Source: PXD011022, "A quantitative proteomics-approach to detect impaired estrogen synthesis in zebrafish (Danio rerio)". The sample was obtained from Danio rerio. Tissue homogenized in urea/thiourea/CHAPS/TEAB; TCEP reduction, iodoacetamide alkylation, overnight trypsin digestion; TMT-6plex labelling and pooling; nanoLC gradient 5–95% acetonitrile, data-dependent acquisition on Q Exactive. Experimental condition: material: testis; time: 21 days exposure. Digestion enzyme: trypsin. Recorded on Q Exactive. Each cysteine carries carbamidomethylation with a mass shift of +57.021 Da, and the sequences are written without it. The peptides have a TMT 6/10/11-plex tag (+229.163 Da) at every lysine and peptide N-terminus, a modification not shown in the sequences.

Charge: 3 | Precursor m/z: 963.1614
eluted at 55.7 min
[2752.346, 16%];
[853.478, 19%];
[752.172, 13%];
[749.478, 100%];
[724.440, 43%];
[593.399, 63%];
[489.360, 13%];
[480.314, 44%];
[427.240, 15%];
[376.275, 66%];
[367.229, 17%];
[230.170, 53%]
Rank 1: HIIM(ox)EQGQEILQGDEGDPYLK, fairly confident
Modified residues: oxidation on M4
Elemental formula: C121[13C]8H205N29[15N]2O41S
Theoretical neutral mass: 2886.4839 Da
Error: -7.5 ppm
Explained intensity: 77%
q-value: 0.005
Protein: Cofilin-1 (cfl1, Q6TH32)
Neutral mass: 2886.462 Da
Peak assignments:
| m/z | ion |
|---|---|
| 376.275 | y1 |
| 489.360 | y2 |
| 749.478 | y4 |
| 367.229 | b1 |
| 480.314 | b2 |
| 593.399 | b3 |
| 230.170 | whole tag |